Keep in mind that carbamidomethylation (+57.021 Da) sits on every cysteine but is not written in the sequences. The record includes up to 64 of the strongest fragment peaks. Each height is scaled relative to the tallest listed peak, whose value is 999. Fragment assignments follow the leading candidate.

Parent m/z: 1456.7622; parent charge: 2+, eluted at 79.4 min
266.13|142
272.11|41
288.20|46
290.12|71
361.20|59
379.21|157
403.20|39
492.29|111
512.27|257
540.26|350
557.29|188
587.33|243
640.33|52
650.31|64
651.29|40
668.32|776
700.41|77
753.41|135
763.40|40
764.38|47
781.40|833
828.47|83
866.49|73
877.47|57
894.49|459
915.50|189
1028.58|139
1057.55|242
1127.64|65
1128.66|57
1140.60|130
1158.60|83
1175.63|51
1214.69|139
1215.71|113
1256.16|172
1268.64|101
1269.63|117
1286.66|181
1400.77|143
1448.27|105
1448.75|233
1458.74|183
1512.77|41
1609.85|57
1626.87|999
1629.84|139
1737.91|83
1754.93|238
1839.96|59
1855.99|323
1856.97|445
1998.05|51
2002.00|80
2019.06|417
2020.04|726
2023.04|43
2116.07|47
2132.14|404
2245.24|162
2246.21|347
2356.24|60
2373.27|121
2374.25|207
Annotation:
y2 +LR 288.20
y5 +GNQ 587.33
y6 +I 700.41
y7 +Q 828.47
y8 +S 915.50
y9 +L 1028.58
y10 +V 1127.64
y11 +S 1214.69
y12 +W 1400.77
y14 +PE 1626.87
y15 +Q 1754.93
y16 +T 1855.99
y17 +Y 2019.06
y18 +I 2132.14
y19 +I 2245.24
y20 +Q 2373.27
b3 +MSA 290.12
b4 +L 403.20
b5 +H 540.26
b6 +Q 668.32
b7 +I 781.40
b8 +I 894.49
b9 +Y 1057.55
b10 +T 1158.60
b11 +Q 1286.66
b13 +PE 1512.77
b17 1998.05
y14-NH3 1609.85
y15-NH3 1737.91
y17-NH3 2002.00
y20-NH3 2356.24
b3-H2O 272.11
b6-H2O 650.31
b6-NH3 651.29
b7-H2O 763.40
b7-NH3 764.38
b8-NH3 877.47
b10-H2O 1140.60
b11-H2O 1268.64
b11-NH3 1269.63
a5 512.27
a6 640.33
a7 753.41
precursor-NH3 2+ 1448.27
int. HQ 266.13
int. LHQ 379.21
Sequences that fit:
#1 MSALHQIIYTQPEWSVLSQIGNQLR, 0.99
Molecular formula: C130H206N36O38S | Calculated monoisotopic mass: 2911.5014 Da | Neutral mass: 2911.510 Da

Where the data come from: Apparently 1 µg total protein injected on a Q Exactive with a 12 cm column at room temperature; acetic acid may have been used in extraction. Protease for the digest: trypsin. Fragment ions were generated by HCD.